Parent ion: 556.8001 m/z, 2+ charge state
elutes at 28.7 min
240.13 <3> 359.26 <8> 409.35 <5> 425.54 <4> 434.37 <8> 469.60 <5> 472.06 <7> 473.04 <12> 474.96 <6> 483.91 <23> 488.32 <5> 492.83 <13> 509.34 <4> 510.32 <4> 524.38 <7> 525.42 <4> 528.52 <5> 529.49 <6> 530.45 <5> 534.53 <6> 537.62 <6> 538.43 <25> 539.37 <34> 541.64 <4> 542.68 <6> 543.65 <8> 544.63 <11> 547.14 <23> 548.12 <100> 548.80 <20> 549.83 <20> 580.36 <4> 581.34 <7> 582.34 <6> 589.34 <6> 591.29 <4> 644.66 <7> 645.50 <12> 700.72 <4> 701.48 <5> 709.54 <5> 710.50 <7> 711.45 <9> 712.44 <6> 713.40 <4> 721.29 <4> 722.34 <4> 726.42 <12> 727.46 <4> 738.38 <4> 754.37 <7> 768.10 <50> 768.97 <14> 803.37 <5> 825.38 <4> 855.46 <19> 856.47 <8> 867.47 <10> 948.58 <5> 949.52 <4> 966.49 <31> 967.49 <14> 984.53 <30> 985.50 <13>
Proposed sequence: KEEHTELVK
Match probability: 0.99
Modifications: none; Formula: C48H81N13O17; Monoisotopic mass: 1111.5873 Da; Error: -1.5 ppm; Share of listed intensity explained: 41%; Bonds covered: 8 of 8; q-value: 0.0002; Protein: (R)-2-hydroxyisocaproyl-CoA dehydratase beta subunit (hadC, Q5U923); Position in protein: 205-213; Protein's organism: Clostridioides difficile; Measured neutral mass: 1111.586 Da; Residues the ladder does not order: none
Interpreted peaks: 240.13 = b2-H2O, 483.91 = b8++ or y8-H2O++, 488.32 = y4, 492.83 = y8++, 524.38 = b4, 548.12 = prec-H2O++, 589.34 = y5, 726.42 = y6, 727.46 = y6 isotope, 754.37 = b6, 855.46 = y7, 856.47 = y7 isotope, 867.47 = b7, 948.58 = b8-H2O, 966.49 = b8, 984.53 = y8, 985.50 = y8 isotope

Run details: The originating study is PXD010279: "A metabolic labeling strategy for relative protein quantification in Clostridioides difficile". Sample origin: Clostridioides difficile 630. Cytosolic protein from sonicated cells, 14N sample mixed 1:1 with 15N heavy standard, SDS-PAGE with 10 gel slices, in-gel trypsin digestion, iRT peptides; nanoLC C18 80 min gradient, LTQ Orbitrap Velos Pro, top-20 DDA. Experimental condition: strain: 630Δerm; material: cells; extract: cytosolic protein fraction; medium: brain heart infusion (BHI) complex medium; time: late exponential phase; internal standard: 15N-labelled cells grown on 15N-CDCM. Digested with trypsin. Setup: LTQ Orbitrap Velos, CID. Low-resolution MS/MS; allow 0.5 m/z on fragment masses.